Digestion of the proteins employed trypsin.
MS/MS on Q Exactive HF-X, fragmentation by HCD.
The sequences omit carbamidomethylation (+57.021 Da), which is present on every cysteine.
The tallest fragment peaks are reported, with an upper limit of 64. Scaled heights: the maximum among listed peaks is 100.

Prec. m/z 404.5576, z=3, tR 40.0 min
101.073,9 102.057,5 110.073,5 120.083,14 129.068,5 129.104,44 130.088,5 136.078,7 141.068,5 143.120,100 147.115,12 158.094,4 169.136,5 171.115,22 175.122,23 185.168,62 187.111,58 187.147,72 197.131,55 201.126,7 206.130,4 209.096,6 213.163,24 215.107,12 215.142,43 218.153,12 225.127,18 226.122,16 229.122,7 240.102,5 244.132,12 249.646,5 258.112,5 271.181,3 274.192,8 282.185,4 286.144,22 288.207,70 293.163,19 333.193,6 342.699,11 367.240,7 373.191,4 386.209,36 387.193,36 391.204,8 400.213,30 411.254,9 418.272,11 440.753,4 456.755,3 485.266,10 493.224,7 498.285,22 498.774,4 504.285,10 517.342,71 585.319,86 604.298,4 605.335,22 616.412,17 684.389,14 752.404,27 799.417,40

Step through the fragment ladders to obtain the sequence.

With m/z 404.5576 and charge 3+, the precursor has a neutral mass of 1210.651 Da.

Series: y; read from: C-terminus; start: water plus a proton (19.018):
y1 175.122: +156.104 = R
y2 274.192: +99.070 = V
y3 411.254: +137.062 = H
y4 498.285: +87.031 = S
y5 585.319: +87.034 = S
y6 684.389: +99.070 = V
y7 799.417: +115.028 = D
What is left from the last y ion to MH+: 412.24 = an open gap

The steps fix {412.24}DVSSHVR, where a mass stands for residues that they leave open.

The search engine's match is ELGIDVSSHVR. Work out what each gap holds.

Gap 412.24 -> ELGI (412.232)
Peptide mass: 1210.631 Da (calculated).

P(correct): 99%
Peaks accounted for:
175.122 → y1+
274.192 → y2+
411.254 → y3+
206.130 → y3++
498.285 → y4+
249.646 → y4++
585.319 → y5+
293.163 → y5++
684.389 → y6+
342.699 → y6++
799.417 → y7+
400.213 → y7++
456.755 → y8++
485.266 → y9++
158.094 → y1-NH3+
391.204 → y7-H2O++
225.127 → b2-H2O+
102.057 → a1+
215.142 → a2+
286.144 → internal GID
110.073 → immonium H